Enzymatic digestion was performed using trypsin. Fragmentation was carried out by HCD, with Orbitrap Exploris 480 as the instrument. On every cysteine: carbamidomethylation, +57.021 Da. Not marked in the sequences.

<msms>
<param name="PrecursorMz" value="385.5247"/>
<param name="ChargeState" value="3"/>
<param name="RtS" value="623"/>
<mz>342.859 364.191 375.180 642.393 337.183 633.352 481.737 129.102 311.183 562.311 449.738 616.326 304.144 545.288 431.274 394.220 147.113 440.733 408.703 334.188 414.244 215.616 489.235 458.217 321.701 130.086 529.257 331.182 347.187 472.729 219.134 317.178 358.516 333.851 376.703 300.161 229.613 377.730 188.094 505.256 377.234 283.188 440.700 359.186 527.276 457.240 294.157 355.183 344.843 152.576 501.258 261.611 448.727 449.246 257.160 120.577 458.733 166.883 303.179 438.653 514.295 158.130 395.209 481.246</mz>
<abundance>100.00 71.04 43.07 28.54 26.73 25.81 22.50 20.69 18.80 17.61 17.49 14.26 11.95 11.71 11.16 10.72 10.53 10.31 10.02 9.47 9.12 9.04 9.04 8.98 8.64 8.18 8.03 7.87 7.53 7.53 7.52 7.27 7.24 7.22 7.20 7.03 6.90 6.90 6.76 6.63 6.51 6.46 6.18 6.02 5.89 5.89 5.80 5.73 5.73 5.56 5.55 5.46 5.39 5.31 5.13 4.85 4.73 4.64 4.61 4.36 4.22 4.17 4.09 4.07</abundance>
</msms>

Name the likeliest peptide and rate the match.
RM(ox)AM(ox)AMRQK
Confidence in the match: 0.99

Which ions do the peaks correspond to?
- 364.191: prec-CH4SO+++
- 375.180: b3
- 633.352: y5
- 129.102: y1-H2O
- 311.183: b3-CH4SO
- 562.311: y4
- 616.326: y5-NH3
- 304.144: b2
- 545.288: y4-NH3
- 431.274: y3
- 147.113: y1
- 414.244: y3-NH3
- 458.217: b4-CH4SO
- 130.086: y1-NH3
- 529.257: b5-CH4SO
- 347.187: a3
- 317.178: y5++
- 188.094: b3++
- 440.700: b7++
- 359.186: AMR internal
- 152.576: b2++
- 261.611: b4++
- 257.160: y2-H2O

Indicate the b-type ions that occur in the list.
b2, b3, b4 and b7.

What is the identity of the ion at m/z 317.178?
Ion: y5++. m/z: 317.178. Corresponds to the last 5 residues (AMRQK), charge 2+.

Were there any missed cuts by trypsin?
Number missed: 2, directly after R1 and R7.

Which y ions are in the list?
y1, y3, y4 and y5.